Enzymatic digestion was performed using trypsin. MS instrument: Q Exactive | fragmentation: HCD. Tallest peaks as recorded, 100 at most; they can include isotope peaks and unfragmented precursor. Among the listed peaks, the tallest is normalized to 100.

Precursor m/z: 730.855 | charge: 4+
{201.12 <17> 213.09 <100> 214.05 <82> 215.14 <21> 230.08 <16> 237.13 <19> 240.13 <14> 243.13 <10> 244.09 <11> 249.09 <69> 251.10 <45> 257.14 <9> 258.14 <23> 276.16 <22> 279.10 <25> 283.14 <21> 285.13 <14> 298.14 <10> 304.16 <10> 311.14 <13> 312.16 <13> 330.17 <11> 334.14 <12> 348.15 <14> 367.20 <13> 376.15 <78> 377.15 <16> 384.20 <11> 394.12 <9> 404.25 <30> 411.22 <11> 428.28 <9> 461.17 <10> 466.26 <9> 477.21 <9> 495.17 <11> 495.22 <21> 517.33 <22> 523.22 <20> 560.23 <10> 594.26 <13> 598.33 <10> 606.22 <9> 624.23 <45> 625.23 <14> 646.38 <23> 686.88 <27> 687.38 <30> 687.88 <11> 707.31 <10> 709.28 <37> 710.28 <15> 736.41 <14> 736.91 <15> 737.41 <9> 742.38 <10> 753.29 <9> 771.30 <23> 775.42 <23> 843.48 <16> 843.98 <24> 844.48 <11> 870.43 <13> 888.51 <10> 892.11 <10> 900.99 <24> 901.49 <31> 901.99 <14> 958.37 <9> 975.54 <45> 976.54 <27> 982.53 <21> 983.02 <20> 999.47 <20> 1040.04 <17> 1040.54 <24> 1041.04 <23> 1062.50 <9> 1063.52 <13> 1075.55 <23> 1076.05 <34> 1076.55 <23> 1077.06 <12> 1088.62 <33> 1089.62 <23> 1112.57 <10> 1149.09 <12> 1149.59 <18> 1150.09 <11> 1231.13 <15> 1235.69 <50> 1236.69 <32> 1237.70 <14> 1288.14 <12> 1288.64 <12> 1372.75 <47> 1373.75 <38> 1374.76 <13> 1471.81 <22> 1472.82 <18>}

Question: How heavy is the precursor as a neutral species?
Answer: 2919.391 Da, obtained as 4 × (m/z − 1.00728).

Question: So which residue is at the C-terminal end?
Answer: K, that is, lysine.

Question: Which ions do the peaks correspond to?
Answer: [(276.16, "y2+"), (404.25, "y3+"), (517.33, "y4+"), (646.38, "y5+"), (775.42, "y6+"), (888.51, "y7+"), (975.54, "y8+"), (1088.62, "y9+"), (1235.69, "y10+"), (1372.75, "y11+"), (686.88, "y11++"), (1471.81, "y12+"), (736.41, "y12++"), (843.48, "y14++"), (900.99, "y15++"), (982.53, "y16++"), (1040.04, "y17++"), (1075.55, "y18++"), (1149.09, "y19++"), (1288.14, "y21++"), (249.09, "b2+"), (461.17, "b4+"), (624.23, "b5+"), (771.30, "b6+"), (258.14, "y2-H2O+"), (560.23, "b5-CH4SO+"), (606.22, "b5-H2O+"), (707.31, "b6-CH4SO+"), (753.29, "b6-H2O+"), (312.16, "DTI-H2O internal"), (330.17, "DTI internal"), (334.14, "FAD internal"), (376.15, "PDY internal"), (384.20, "VHF internal"), (394.12, "DYD internal"), (495.17, "DYDT internal"), (523.22, "PDYF internal"), (594.26, "PDYFA internal"), (709.28, "PDYFAD internal"), (377.15, "PDY internal isotope"), (625.23, "b5+ isotope"), (687.38, "y11++ isotope"), (687.88, "y11++ 2nd isotope"), (710.28, "PDYFAD internal isotope"), (736.91, "y12++ isotope"), (737.41, "y12++ 2nd isotope"), (843.98, "y14++ isotope"), (844.48, "y14++ 2nd isotope"), (901.49, "y15++ isotope"), (901.99, "y15++ 2nd isotope"), (976.54, "y8+ isotope"), (983.02, "y16++ isotope"), (1040.54, "y17++ isotope"), (1041.04, "y17++ 2nd isotope"), (1076.05, "y18++ isotope"), (1076.55, "y18++ 2nd isotope"), (1077.06, "y18++ 3rd isotope"), (1089.62, "y9+ isotope"), (1149.59, "y19++ isotope"), (1150.09, "y19++ 2nd isotope"), (1236.69, "y10+ isotope"), (1237.70, "y10+ 2nd isotope"), (1288.64, "y21++ isotope"), (1373.75, "y11+ isotope"), (1374.76, "y11+ 2nd isotope"), (1472.82, "y12+ isotope")]

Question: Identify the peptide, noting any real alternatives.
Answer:
* TM[Oxidation]PDYFADYDTIVHFISLEELKEK - near certain

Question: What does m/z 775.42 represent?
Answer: m/z 775.42 is assigned as y6+, that is, the last 6 residues (EELKEK), charge 1+.

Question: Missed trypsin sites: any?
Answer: 1: after K22.

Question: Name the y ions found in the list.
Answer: y2, y3, y4, y5, y6, y7, y8, y9, y10, y11, y12, y14, y15, y16, y17, y18, y19 and y21.